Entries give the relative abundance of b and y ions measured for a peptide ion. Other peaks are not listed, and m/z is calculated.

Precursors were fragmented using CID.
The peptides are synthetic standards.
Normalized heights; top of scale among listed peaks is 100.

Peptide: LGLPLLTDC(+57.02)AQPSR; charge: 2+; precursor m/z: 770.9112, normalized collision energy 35
<pre>
> mz:284.197 int:2 (b3)
> mz:359.204 int:25 (y3)
> mz:381.250 int:3 (b4)
> mz:467.706 int:2 (y8^2)
> mz:487.262 int:6 (y4)
> mz:494.334 int:7 (b5)
> mz:524.248 int:3 (y9^2)
> mz:558.299 int:4 (y5)
> mz:607.418 int:12 (b6)
> mz:629.316 int:100 (y11^2)
> mz:685.858 int:9 (y12^2)
> mz:708.465 int:10 (b7)
> mz:714.369 int:6 (y13^2)
> mz:718.330 int:10 (y6)
> mz:823.492 int:3 (b8)
> mz:833.357 int:14 (y7)
> mz:934.405 int:31 (y8)
> mz:983.523 int:3 (b9)
> mz:1047.489 int:13 (y9)
> mz:1054.560 int:7 (b10)
> mz:1160.573 int:3 (y10)
> mz:1182.619 int:25 (b11)
> mz:1257.626 int:8 (y11)
> mz:1279.672 int:1 (b12)
> mz:1366.703 int:1 (b13)
</pre>

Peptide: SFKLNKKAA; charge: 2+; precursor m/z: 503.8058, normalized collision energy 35
<pre>
> mz:161.092 int:3 (y2)
> mz:209.145 int:2 (y4^2)
> mz:235.108 int:3 (b2)
> mz:289.187 int:10 (y3)
> mz:295.668 int:2 (b5^2)
> mz:359.716 int:3 (b6^2)
> mz:363.203 int:4 (b3)
> mz:386.756 int:45 (y7^2)
> mz:417.282 int:21 (y4)
> mz:423.763 int:71 (b7^2)
> mz:459.282 int:100 (b8^2)
> mz:460.290 int:27 (y8^2)
> mz:476.287 int:26 (b4)
> mz:531.325 int:14 (y5)
> mz:590.330 int:7 (b5)
> mz:644.409 int:38 (y6)
> mz:718.425 int:14 (b6)
> mz:772.504 int:16 (y7)
> mz:846.520 int:8 (b7)
> mz:919.572 int:3 (y8)
</pre>

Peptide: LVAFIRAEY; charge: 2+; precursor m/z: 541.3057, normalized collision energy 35
<pre>
> mz:182.081 int:13 (y1)
> mz:213.160 int:33 (b2)
> mz:284.197 int:13 (b3)
> mz:382.161 int:2 (y3)
> mz:386.247 int:1 (b7^2)
> mz:431.265 int:11 (b4)
> mz:435.229 int:8 (y7^2)
> mz:450.769 int:23 (b8^2)
> mz:484.764 int:2 (y8^2)
> mz:651.346 int:26 (y5)
> mz:700.450 int:6 (b6)
> mz:771.488 int:6 (b7)
> mz:798.414 int:23 (y6)
> mz:869.452 int:100 (y7)
> mz:900.530 int:32 (b8)
> mz:968.520 int:1 (y8)
</pre>

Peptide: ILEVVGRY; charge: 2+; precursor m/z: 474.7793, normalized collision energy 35
<pre>
> mz:182.081 int:8 (y1)
> mz:227.175 int:42 (b2)
> mz:247.640 int:1 (y4^2)
> mz:338.182 int:4 (y2)
> mz:356.218 int:25 (b3)
> mz:361.695 int:5 (y6^2)
> mz:384.242 int:13 (b7^2)
> mz:395.204 int:56 (y3)
> mz:418.237 int:10 (y7^2)
> mz:455.286 int:28 (b4)
> mz:494.272 int:49 (y4)
> mz:554.355 int:32 (b5)
> mz:593.341 int:38 (y5)
> mz:611.376 int:2 (b6)
> mz:722.383 int:100 (y6)
> mz:767.477 int:18 (b7)
> mz:835.467 int:5 (y7)
</pre>

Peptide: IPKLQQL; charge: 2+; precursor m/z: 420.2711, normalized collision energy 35
<pre>
> mz:132.102 int:7 (y1)
> mz:211.144 int:5 (b2)
> mz:260.160 int:4 (y2)
> mz:290.694 int:1 (b5^2)
> mz:339.239 int:6 (b3)
> mz:354.724 int:33 (b6^2)
> mz:363.729 int:100 (y6^2)
> mz:388.219 int:8 (y3)
> mz:452.323 int:3 (b4)
> mz:501.303 int:2 (y4)
> mz:580.382 int:11 (b5)
> mz:629.398 int:16 (y5)
> mz:708.440 int:11 (b6)
> mz:726.451 int:47 (y6)
</pre>

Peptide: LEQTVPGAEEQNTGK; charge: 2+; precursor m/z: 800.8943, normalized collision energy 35
<pre>
> mz:243.134 int:1 (b2)
> mz:371.193 int:4 (b3)
> mz:472.240 int:2 (b4)
> mz:515.744 int:1 (y10^2)
> mz:571.309 int:24 (b5)
> mz:679.831 int:3 (y13^2)
> mz:1030.480 int:100 (y10)
> mz:1129.548 int:2 (y11)
> mz:1230.596 int:2 (y12)
</pre>

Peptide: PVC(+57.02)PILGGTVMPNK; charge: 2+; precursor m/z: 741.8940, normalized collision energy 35
<pre>
> mz:261.156 int:7 (y2)
> mz:357.159 int:29 (b3)
> mz:358.208 int:30 (y3)
> mz:402.208 int:3 (y8^2)
> mz:454.212 int:7 (b4)
> mz:489.249 int:14 (y4)
> mz:515.292 int:8 (y10^2)
> mz:563.818 int:4 (y11^2)
> mz:567.296 int:15 (b5)
> mz:588.317 int:8 (y5)
> mz:643.833 int:79 (y12^2)
> mz:680.380 int:27 (b6)
> mz:689.365 int:4 (y6)
> mz:693.368 int:5 (y13^2)
> mz:794.423 int:1 (b8)
> mz:803.408 int:42 (y8)
> mz:895.471 int:4 (b9)
> mz:916.492 int:22 (y9)
> mz:994.539 int:11 (b10)
> mz:1029.576 int:11 (y10)
> mz:1125.579 int:30 (b11)
> mz:1126.629 int:100 (y11)
> mz:1222.632 int:7 (b12)
> mz:1286.660 int:22 (y12)
> mz:1336.675 int:7 (b13)
> mz:1385.728 int:3 (y13)
</pre>

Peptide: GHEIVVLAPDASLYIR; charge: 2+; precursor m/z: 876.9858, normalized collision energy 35
<pre>
> mz:324.130 int:6 (b3)
> mz:437.214 int:6 (b4)
> mz:451.266 int:1 (y3)
> mz:536.283 int:16 (b5)
> mz:564.350 int:1 (y4)
> mz:635.351 int:29 (b6)
> mz:651.382 int:2 (y5)
> mz:722.420 int:3 (y6)
> mz:748.435 int:56 (b7)
> mz:819.472 int:89 (b8)
> mz:837.446 int:1 (y7)
> mz:934.499 int:100 (y8)
> mz:1005.536 int:61 (y9)
> mz:1102.589 int:2 (b11)
> mz:1118.620 int:33 (y10)
> mz:1217.689 int:22 (y11)
> mz:1316.757 int:10 (y12)
> mz:1429.841 int:3 (y13)
> mz:1558.884 int:2 (y14)
> mz:1578.853 int:1 (b15)
</pre>

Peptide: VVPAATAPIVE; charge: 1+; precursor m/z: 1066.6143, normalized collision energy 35
<pre>
> mz:438.271 int:2 (b5)
> mz:457.266 int:43 (y4)
> mz:528.303 int:10 (y5)
> mz:539.319 int:4 (b6)
> mz:610.356 int:67 (b7)
> mz:629.350 int:5 (y6)
> mz:700.388 int:4 (y7)
> mz:707.409 int:2 (b8)
> mz:820.493 int:32 (b9)
> mz:868.477 int:100 (y9)
> mz:919.561 int:94 (b10)
</pre>